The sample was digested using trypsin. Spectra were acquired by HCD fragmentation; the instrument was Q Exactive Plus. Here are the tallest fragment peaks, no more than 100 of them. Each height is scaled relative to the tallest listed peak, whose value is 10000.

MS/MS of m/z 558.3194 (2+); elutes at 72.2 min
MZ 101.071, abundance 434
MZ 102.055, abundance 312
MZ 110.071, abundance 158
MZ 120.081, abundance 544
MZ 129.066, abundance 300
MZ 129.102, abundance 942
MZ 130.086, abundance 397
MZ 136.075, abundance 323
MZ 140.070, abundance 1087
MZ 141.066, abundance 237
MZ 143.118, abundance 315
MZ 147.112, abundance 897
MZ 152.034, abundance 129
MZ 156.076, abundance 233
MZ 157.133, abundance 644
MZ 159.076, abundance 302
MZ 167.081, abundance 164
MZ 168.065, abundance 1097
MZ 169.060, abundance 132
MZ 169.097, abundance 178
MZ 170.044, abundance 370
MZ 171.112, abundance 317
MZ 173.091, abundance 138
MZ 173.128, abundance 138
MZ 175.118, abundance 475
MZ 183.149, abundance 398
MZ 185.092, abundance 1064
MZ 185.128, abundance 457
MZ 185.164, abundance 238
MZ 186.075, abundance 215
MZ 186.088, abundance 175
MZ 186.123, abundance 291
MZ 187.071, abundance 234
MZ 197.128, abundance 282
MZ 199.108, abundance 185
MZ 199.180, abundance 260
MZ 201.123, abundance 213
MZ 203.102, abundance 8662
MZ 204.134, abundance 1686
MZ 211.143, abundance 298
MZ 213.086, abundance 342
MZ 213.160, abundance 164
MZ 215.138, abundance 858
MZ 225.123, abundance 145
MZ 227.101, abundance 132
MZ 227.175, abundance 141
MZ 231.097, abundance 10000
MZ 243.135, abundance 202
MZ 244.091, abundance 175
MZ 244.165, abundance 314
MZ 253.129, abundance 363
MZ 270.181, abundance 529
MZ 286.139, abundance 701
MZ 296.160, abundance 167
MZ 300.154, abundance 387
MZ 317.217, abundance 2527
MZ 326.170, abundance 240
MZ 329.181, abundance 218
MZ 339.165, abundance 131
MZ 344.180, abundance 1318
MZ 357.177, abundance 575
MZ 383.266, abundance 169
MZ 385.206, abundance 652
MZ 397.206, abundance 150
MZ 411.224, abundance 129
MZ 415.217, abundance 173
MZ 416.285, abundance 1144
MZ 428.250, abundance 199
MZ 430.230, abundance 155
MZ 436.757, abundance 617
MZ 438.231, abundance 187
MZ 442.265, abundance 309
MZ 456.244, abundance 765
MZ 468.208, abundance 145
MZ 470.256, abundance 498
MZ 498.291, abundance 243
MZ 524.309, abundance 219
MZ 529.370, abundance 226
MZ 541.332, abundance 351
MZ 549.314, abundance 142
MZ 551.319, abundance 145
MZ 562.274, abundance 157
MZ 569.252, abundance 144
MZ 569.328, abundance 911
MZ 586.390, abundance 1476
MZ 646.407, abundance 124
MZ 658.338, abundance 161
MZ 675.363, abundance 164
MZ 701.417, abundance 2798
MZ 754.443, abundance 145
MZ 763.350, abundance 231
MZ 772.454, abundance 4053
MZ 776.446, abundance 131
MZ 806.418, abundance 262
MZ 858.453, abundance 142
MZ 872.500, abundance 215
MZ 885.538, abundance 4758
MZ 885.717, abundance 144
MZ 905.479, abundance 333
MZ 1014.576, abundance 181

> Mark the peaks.
mz,ion
147.112,y(1) +K
204.134,y(2) +G
317.217,y(3) +L
416.285,y(4) +V
529.370,y(5) +L
586.390,y(6) +G
701.417,y(7) +D
772.454,y(8) +A
885.538,y(9) +L
1014.576,y(10) +E
231.097,b(2) +TE
344.180,b(3) +L
415.217,b(4) +A
129.102,y(1)-H2O
130.086,y(1)-NH3
186.123,y(2)-H2O
754.443,y(8)-H2O
213.086,b(2)-H2O
326.170,b(3)-H2O
397.206,b(4)-H2O
569.252,b(6)-H2O
203.102,a(2)
549.314,prec-H2O 2+
143.118,internal-GL-CO
157.133,internal-LA-CO
159.076,internal-AD-CO
171.112,internal-GL
185.128,internal-LA
185.164,internal-LV-CO
187.071,internal-AD
213.160,internal-LV
215.138,internal-EL-CO
225.123,internal-EL-H2O
243.135,internal-EL
244.091,internal-ADG
270.181,internal-GLV
286.139,internal-DGL
300.154,internal-LAD
357.177,internal-LADG
383.266,internal-GLVL
385.206,internal-DGLV
102.055,Imm-E

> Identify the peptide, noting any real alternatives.
TELADGLVLGK
Confidence: 99%

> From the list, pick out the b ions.
b2, b3 and b4.